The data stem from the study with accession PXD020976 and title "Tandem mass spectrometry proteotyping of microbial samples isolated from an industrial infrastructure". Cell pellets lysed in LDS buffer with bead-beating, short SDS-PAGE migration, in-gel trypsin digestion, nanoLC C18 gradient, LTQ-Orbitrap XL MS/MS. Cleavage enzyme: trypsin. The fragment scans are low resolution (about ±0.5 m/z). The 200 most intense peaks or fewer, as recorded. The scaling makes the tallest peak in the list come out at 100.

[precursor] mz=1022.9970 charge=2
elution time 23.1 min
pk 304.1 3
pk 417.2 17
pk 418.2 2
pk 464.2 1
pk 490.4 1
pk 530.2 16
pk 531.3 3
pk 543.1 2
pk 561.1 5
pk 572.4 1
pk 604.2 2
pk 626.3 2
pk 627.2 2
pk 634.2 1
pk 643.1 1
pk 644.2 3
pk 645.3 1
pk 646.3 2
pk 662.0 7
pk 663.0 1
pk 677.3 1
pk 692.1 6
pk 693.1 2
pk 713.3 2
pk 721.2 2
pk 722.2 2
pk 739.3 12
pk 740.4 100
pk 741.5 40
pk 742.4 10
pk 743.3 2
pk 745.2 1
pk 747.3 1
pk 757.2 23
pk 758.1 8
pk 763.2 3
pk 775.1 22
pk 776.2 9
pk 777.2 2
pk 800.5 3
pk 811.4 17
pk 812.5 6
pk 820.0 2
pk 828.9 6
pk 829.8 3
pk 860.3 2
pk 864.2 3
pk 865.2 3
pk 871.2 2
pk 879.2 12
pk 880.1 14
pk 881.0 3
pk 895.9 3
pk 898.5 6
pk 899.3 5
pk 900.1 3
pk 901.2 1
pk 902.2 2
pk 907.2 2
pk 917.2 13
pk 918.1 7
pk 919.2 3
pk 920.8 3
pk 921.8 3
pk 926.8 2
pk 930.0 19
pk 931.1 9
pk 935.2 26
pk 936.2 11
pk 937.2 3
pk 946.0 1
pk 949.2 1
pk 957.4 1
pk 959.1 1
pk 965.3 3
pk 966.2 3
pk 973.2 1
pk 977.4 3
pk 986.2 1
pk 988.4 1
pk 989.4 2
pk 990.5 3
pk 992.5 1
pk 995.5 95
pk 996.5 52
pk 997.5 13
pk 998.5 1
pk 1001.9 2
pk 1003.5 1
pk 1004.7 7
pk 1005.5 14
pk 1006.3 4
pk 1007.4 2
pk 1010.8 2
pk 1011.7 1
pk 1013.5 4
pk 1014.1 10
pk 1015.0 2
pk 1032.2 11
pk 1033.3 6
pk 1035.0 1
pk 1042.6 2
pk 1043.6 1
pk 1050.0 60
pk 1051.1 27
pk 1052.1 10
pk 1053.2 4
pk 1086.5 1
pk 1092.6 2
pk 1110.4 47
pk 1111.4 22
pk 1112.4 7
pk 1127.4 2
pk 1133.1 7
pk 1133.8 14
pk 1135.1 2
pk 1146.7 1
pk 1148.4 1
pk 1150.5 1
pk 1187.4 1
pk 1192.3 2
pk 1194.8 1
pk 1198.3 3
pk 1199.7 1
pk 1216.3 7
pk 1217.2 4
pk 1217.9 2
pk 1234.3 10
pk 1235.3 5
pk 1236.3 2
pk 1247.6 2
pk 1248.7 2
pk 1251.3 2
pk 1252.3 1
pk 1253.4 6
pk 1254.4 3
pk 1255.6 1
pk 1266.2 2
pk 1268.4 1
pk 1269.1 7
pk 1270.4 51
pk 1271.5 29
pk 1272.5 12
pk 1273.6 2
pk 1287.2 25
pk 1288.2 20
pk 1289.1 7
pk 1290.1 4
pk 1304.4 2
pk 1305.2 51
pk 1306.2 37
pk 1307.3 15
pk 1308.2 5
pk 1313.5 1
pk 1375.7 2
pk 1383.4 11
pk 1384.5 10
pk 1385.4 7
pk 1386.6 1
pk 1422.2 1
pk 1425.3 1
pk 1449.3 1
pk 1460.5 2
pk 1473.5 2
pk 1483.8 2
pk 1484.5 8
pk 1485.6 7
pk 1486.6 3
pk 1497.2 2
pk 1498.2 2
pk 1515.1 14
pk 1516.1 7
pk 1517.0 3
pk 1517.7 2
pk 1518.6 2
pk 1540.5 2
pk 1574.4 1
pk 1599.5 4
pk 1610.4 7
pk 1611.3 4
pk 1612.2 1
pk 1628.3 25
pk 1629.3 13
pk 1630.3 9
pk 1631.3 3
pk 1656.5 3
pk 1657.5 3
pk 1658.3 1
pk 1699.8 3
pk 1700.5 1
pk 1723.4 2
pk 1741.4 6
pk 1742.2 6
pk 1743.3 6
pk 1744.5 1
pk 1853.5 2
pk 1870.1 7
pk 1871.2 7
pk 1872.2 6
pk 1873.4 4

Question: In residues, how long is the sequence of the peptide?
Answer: The peptide is 19 residues long.

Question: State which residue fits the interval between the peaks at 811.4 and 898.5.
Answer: The gap comes to 87.1. The residue that fits is serine (S), residue mass 87.0.

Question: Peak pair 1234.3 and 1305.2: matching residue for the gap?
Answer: A difference of 70.9 is observed; it matches alanine (A), residue mass 71.0.

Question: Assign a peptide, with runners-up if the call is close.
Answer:
* DATTGDTLC[+57.0215]DPSAPIILER (prob. 0.99)

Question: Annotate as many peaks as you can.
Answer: 304.1 y2 | 417.2 y3 | 530.2 y4 | 740.4 y6 | 811.4 y7 | 898.5 y8 | 995.5 y9 | 1110.4 y10 | 1270.4 y11 | 1383.4 y12 | 1484.5 y13 | 1599.5 y14 | 1656.5 y15 | 879.2 y16 2+ | 930.0 y17 2+ | 561.1 b6 | 662.0 b7 | 775.1 b8 | 935.2 b9 | 1050.0 b10 | 1234.3 b12 | 1305.2 b13 | 626.3 y5-NH3 | 977.4 y9-H2O | 1253.4 y11-NH3 | 543.1 b6-H2O | 644.2 b7-H2O | 757.2 b8-H2O | 917.2 b9-H2O | 1032.2 b10-H2O | 1216.3 b12-H2O | 1287.2 b13-H2O | 907.2 a9 | 1014.1 p-H2O 2+ | 418.2 y3 M+1 | 531.3 y4 M+1 | 645.3 b7-H2O M+1 | 663.0 b7 M+1 | 741.5 y6 M+1 | 758.1 b8-H2O M+1 | 776.2 b8 M+1 | 812.5 y7 M+1 | 918.1 b9-H2O M+1 | 936.2 b9 M+1 | 996.5 y9 M+1 | 1033.3 b10-H2O M+1 | 1051.1 b10 M+1 | 1111.4 y10 M+1 | 1217.2 b12-H2O M+1 | 1235.3 b12 M+1 | 1254.4 y11-NH3 M+1 | 1271.5 y11 M+1 | 1288.2 b13-H2O M+1 | 1306.2 b13 M+1 | 1485.6 y13 M+1 | 1657.5 y15 M+1

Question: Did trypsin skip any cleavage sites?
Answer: Missed cleavages: none.

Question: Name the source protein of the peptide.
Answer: Elongation factor G (fusA, A0A2N4TKK0, Ralstonia pickettii), residues 390 to 408.